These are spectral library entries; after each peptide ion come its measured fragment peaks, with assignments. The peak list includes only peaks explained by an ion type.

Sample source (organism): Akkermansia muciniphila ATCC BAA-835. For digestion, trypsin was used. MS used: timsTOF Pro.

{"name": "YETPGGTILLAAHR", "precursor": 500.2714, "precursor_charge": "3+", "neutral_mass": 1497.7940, "peak_list": [[265.119, 44, "a(2)"], [293.112, 34, "b(2)"], [295.153, 4, "y(2)-NH3"], [312.177, 12, "y(2)"], [313.149, 24, "int(TPGG)"], [340.710, 5, "y(6) 2+"], [383.211, 32, "y(3)"], [394.162, 13, "b(3)"], [426.231, 13, "int(PGGTI)"], [437.228, 10, "y(4)-NH3"], [454.250, 92, "y(4)"], [476.290, 5, "y(9) 2+"], [530.226, 3, "b(5)-H2O"], [539.317, 23, "int(PGGTIL)"], [544.320, 10, "y(11)-H2O 2+"], [567.334, 94, "y(5)"], [587.245, 5, "b(6)-H2O"], [594.843, 3, "y(12)-H2O 2+"], [603.849, 26, "y(12) 2+"], [605.254, 5, "b(6)"], [663.394, 12, "y(6)-NH3"], [680.416, 83, "y(6)"], [688.292, 15, "b(7)-H2O"], [706.303, 24, "b(7)"], [793.502, 29, "y(7)"], [801.371, 13, "b(8)-H2O"], [819.384, 16, "b(8)"], [894.547, 9, "y(8)"], [951.577, 8, "y(9)"], [1008.593, 38, "y(10)"], [1105.641, 100, "y(11)"], [1206.693, 56, "y(12)"]]}
ID confidence: 0.99

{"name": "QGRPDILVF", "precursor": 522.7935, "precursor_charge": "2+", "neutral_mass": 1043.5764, "peak_list": [[265.154, 5, "y(2)"], [268.633, 1, "b(5)-H2O 2+"], [325.162, 1, "b(3)-NH3"], [334.180, 2, "b(6) 2+"], [342.190, 2, "b(3)"], [381.717, 3, "b(7)-H2O 2+"], [537.238, 4, "b(5)-NH3"], [554.266, 27, "b(5)"], [639.351, 4, "a(6)"], [649.338, 2, "b(6)-H2O"], [650.322, 7, "b(6)-NH3"], [667.350, 65, "b(6)"], [752.440, 20, "a(7)"], [780.433, 100, "b(7)"], [851.506, 8, "a(8)"], [879.502, 22, "b(8)"]]}
ID confidence: 0.99

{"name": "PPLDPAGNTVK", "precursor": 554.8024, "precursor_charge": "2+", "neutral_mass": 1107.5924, "peak_list": [[308.195, 1, "b(3)"], [326.172, 2, "int(PLD)"], [423.222, 11, "b(4)"], [589.320, 3, "y(6)"], [648.333, 2, "b(7)"], [686.379, 14, "y(7)"], [762.377, 3, "b(8)"], [801.403, 6, "y(8)"], [845.416, 2, "b(9)-H2O"], [863.424, 5, "b(9)"], [914.492, 2, "y(9)"], [962.483, 2, "b(10)"], [1011.545, 15, "y(10)"], [1108.594, 100, "parent"]]}
ID confidence: 0.99